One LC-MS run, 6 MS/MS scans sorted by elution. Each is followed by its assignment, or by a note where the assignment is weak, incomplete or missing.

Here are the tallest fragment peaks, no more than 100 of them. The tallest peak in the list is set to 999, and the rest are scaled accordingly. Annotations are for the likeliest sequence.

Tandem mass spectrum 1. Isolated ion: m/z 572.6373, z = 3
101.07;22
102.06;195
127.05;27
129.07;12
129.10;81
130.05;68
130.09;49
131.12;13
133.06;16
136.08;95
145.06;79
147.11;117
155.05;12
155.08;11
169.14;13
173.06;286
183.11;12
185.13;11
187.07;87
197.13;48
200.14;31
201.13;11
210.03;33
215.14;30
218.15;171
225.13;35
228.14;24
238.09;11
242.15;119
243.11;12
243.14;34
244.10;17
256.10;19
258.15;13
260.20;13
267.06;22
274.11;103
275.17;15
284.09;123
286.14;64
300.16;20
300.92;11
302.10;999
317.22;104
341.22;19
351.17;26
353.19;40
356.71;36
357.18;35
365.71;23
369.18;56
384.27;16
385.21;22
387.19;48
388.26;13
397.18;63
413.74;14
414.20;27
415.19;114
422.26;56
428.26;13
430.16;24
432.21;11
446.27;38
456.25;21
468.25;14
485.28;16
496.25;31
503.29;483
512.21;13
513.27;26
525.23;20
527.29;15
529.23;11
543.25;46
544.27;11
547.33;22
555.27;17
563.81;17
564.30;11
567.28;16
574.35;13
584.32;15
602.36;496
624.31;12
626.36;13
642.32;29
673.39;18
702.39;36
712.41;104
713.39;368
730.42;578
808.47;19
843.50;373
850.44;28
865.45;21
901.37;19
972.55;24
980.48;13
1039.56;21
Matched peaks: 147.11 [y1], 218.15 [y2], 702.39 [y6], 865.45 [y7], 980.48 [y8], 384.27 [b4], 547.33 [b5], 850.44 [b8], 129.10 [y1-H2O], 130.09 [y1-NH3], 200.14 [y2-H2O], 201.13 [y2-NH3], 101.07 [imm. Q], 102.06 [imm. E], 136.08 [imm. Y]
Suggested sequence: KLAAYSTDYENQIAK with an M+1 precursor (prob. 80%)

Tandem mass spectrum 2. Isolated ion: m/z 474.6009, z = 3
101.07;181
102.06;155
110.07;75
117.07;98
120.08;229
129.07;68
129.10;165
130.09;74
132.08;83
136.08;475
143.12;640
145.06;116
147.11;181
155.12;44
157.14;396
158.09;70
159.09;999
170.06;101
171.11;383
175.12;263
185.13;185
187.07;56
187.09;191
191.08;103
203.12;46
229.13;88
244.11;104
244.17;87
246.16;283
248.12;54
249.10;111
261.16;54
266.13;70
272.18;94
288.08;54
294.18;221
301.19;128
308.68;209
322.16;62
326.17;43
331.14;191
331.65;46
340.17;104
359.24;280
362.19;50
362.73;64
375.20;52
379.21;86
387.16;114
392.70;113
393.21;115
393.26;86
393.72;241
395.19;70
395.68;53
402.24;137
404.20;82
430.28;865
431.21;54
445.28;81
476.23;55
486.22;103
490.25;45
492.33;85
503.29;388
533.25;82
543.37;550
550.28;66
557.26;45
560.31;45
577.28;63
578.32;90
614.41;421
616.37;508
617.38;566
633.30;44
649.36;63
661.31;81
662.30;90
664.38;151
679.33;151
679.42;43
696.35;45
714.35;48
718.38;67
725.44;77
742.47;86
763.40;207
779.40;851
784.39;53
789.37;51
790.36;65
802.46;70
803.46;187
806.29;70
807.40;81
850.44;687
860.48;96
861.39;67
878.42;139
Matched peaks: 175.12 [y1], 246.16 [y2], 359.24 [y3], 430.28 [y4], 543.37 [y5], 614.41 [y6], 742.47 [y7], 266.13 [b2], 379.21 [b3], 550.28 [b5], 679.33 [b6], 340.17 [b6++], 404.20 [b7++], 878.42 [b8], 158.09 [y1-NH3], 229.13 [y2-NH3], 725.44 [y7-NH3], 248.12 [b2-H2O], 249.10 [b2-NH3], 362.19 [b3-NH3], 476.23 [b4-NH3], 533.25 [b5-NH3], 661.31 [b6-H2O], 662.30 [b6-NH3], 331.65 [b6-NH3++], 789.37 [b7-H2O], 790.36 [b7-NH3], 395.19 [b7-H2O++], 395.68 [b7-NH3++], 861.39 [b8-NH3], 431.21 [b8-NH3++], 101.07 [a1], 102.06 [imm. E], 110.07 [imm. H]
Suggested sequence: QHLNGEQALALAR with an M+1 precursor (prob. 99%)
PTMs: none

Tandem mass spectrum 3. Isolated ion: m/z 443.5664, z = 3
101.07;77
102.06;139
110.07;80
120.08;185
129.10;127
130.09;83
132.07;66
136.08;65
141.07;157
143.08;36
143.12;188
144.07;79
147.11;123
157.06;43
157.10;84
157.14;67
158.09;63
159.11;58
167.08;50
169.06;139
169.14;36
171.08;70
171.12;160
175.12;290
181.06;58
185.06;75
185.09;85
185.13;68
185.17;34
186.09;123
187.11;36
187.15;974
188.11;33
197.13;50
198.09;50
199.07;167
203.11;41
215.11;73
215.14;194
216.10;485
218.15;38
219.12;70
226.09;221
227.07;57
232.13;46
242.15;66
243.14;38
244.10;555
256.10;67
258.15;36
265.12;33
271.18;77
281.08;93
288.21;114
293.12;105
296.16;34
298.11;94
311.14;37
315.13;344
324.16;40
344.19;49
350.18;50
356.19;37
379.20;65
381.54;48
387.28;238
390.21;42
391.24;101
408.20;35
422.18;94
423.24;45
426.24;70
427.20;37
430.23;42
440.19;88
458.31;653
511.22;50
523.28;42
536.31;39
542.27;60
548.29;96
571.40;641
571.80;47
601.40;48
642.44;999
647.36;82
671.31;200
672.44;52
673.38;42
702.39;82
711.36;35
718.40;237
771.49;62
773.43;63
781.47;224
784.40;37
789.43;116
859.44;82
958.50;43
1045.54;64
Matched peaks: 147.11 [y1], 536.31 [y4], 673.38 [y5], 859.44 [y7], 430.23 [y7++], 958.50 [y8], 1045.54 [y9], 523.28 [y9++], 571.80 [y10++], 381.54 [y10+++], 186.09 [b2], 129.10 [y1-H2O], 130.09 [y1-NH3], 258.15 [y2-H2O], 169.06 [b2-NH3], 158.09 [a2], 102.06 [imm. E], 110.07 [imm. H], 120.08 [imm. F]
Suggested sequence: ANPSVADHLFEK with an M+1 precursor (prob. 90%)
PTMs: none | Taxon: Carnobacterium divergens

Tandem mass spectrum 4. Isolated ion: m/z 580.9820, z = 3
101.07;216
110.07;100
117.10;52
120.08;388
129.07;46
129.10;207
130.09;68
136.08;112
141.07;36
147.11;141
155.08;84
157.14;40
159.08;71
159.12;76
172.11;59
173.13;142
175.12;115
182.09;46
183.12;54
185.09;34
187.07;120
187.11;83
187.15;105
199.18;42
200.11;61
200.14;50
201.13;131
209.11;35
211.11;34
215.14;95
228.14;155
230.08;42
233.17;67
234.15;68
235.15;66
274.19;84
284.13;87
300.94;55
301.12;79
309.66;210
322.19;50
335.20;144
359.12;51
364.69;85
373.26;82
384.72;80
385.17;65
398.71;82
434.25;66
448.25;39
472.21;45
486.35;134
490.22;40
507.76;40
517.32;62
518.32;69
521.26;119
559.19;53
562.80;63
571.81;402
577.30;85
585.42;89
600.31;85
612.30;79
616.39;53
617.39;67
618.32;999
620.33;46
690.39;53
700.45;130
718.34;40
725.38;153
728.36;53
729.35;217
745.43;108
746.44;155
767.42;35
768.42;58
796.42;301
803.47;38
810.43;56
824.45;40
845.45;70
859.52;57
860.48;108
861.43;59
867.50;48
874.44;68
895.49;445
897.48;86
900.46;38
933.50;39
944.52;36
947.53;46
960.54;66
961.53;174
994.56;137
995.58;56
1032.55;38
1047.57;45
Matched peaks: 147.11 [y1], 234.15 [y2], 335.20 [y3], 521.26 [y5], 618.32 [y6], 309.66 [y6++], 845.45 [y8], 944.52 [y9], 129.07 [b2], 612.30 [b6], 725.38 [b7], 796.42 [b8], 398.71 [b8++], 895.49 [b9], 448.25 [b9++], 994.56 [b10], 129.10 [y1-H2O], 130.09 [y1-NH3], 600.31 [y6-H2O], 728.36 [y7-H2O], 729.35 [y7-NH3], 364.69 [y7-H2O++], 101.07 [a2], 768.42 [a8], 155.08 [int PG], 159.08 [int GE-CO], 172.11 [int QA-CO], 187.07 [int GE], 200.11 [int QA], 200.14 [int VQ-CO], 209.11 [int AH], 228.14 [int VQ], 284.13 [int PGE], 322.19 [int AHL], 385.17 [int PGET], 472.21 [int PGETS], 110.07 [imm. H], 120.08 [imm. F]
Suggested sequence: AGFQAHLAVVQPGETSK with an M+1 precursor (prob. 99%)
PTMs: none | Taxon: Carnobacterium divergens

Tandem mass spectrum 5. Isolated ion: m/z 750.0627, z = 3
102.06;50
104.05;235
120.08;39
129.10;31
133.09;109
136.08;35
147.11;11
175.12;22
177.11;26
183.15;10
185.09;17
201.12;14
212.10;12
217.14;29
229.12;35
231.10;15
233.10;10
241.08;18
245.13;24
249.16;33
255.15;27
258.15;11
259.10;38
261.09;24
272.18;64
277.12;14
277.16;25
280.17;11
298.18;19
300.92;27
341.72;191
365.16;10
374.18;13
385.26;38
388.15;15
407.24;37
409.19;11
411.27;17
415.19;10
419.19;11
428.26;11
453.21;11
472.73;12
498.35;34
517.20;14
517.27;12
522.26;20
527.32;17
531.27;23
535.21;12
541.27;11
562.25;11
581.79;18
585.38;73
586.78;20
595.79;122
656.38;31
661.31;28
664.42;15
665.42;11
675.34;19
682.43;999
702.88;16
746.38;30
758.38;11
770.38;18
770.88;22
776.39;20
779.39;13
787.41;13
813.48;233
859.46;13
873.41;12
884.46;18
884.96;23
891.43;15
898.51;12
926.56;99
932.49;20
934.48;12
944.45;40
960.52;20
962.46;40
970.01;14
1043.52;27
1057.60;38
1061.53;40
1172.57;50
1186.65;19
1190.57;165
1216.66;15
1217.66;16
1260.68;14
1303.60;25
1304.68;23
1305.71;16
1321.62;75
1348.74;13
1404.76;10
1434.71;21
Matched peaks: 175.12 [y1], 272.18 [y2], 385.26 [y3], 498.35 [y4], 585.38 [y5], 682.43 [y6], 341.72 [y6++], 813.48 [y7], 407.24 [y7++], 926.56 [y8], 1057.60 [y9], 1186.65 [y10], 259.10 [b2], 535.21 [b4], 776.39 [b6], 891.43 [b7], 962.46 [b8], 1061.53 [b9], 531.27 [b9++], 1190.57 [b10], 595.79 [b10++], 1321.62 [b11], 661.31 [b11++], 1434.71 [b12], 255.15 [y2-NH3], 664.42 [y6-H2O], 241.08 [b2-H2O], 388.15 [b3-H2O], 517.20 [b4-H2O], 758.38 [b6-H2O], 873.41 [b7-H2O], 944.45 [b8-H2O], 472.73 [b8-H2O++], 1043.52 [b9-H2O], 522.26 [b9-H2O++], 1172.57 [b10-H2O], 586.78 [b10-H2O++], 1303.60 [b11-H2O], 102.06 [a1], 231.10 [a2], 185.09 [int PS], 201.12 [int SL], 217.14 [int ML-CO], 229.12 [int ID], 233.10 [int EM-CO], 245.13 [int ML], 258.15 [int EK], 261.09 [int EM], 277.12 [int EF], 280.17 [int PSL-H2O], 298.18 [int PSL], 374.18 [int EML], 411.27 [int PSLL], 415.19 [int DAVE], 428.26 [int KIDA], 104.05 [imm. M], 120.08 [imm. F]
Suggested sequence: EEFEKIDAVEMLMPSLLPR with an M+1 precursor (prob. 99%)
PTMs: none | Taxon: Carnobacterium divergens

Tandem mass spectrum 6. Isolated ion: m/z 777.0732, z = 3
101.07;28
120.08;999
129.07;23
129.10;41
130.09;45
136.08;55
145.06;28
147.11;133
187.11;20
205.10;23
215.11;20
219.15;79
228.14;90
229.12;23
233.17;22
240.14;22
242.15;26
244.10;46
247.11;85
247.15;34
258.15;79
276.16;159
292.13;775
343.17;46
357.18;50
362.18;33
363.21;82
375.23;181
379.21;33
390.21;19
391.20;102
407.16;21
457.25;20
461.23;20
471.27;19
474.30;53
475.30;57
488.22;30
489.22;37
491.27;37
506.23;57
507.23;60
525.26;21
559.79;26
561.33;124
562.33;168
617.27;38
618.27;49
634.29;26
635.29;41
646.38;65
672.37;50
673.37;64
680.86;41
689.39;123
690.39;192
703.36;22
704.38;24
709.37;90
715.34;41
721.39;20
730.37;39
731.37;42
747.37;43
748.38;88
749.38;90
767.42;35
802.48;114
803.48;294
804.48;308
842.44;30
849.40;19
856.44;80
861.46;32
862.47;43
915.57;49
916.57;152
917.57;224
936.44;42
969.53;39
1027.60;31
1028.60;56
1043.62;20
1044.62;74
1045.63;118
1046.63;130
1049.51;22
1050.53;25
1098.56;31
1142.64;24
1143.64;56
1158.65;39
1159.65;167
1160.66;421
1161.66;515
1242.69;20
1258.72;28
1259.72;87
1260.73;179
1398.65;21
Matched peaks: 390.21 [y3], 491.27 [y4], 709.37 [y6], 856.44 [y7], 969.53 [y8], 1098.56 [y9], 842.44 [y14++], 379.21 [b3], 646.38 [b6], 559.79 [b10++], 680.86 [b12++], 258.15 [b5-H2O++], 363.21 [b7-H2O++], 101.07 [a1], 120.08 [imm. F], 136.08 [imm. Y]
Suggested sequence: QHLPGLPPDYLELFFATTNR (prob. 40%)

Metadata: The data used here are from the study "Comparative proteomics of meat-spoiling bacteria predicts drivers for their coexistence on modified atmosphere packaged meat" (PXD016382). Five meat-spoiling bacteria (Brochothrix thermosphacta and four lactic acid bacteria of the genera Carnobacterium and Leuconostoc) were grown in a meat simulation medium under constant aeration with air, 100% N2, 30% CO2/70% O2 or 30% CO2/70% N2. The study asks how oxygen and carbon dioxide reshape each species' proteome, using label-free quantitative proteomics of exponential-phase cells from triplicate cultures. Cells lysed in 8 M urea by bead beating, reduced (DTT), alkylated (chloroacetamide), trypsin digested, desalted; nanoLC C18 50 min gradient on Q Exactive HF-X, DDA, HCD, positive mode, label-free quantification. Experimental condition: material: bacterial cells; medium: meat simulation medium; time: exponential growth phase. Peptides were generated by digestion with trypsin. Instrument = Q Exactive HF-X; fragmentation = HCD.